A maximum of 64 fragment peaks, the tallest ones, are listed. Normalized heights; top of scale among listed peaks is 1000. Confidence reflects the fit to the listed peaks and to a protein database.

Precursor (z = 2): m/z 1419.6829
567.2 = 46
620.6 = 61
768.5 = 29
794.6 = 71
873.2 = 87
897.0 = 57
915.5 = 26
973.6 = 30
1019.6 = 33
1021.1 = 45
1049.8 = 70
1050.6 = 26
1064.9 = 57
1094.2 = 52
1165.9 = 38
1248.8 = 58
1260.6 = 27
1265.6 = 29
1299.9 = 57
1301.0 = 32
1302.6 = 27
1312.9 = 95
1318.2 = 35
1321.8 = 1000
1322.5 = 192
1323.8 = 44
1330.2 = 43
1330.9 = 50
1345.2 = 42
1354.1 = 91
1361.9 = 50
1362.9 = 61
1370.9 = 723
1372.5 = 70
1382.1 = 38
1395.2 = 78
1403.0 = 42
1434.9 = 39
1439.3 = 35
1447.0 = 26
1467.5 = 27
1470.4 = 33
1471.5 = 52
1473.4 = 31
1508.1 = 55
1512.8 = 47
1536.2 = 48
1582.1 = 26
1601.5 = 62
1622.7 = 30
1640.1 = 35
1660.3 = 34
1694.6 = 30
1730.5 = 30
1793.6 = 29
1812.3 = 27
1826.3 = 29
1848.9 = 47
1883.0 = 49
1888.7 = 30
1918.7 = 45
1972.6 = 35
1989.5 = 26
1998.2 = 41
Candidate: (tmt)-ELALS(ph)S(ph)PEDLTQDFEELK(tmt)R (90%)
Molecular formula: C112[13C]8H196N26[15N]2O46P2 | Share of listed intensity explained: 18% | Backbone bonds with an ion: 2 of 18 | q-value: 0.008 | Taxon: Mus musculus | Measured neutral mass: 2837.351 Da | Residues the ladder does not order: E1-S6, P7-E8, D9-R19
What each peak is: y(11) = 1622.7 | y(13) = 1848.9 | b(14)-NH3 = 1918.7 | p-H3PO4++ = 1370.9

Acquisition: Organism(s): Mus musculus. Recorded for this sample: material: striatum; treatment: L-DOPA; extract: phosphopeptide enrichment (Fe-NTA). Protease used: trypsin. The peptide ions were fragmented by CID; the mass spectrometer was Orbitrap Fusion. Low-resolution MS/MS; allow 0.5 m/z on fragment masses.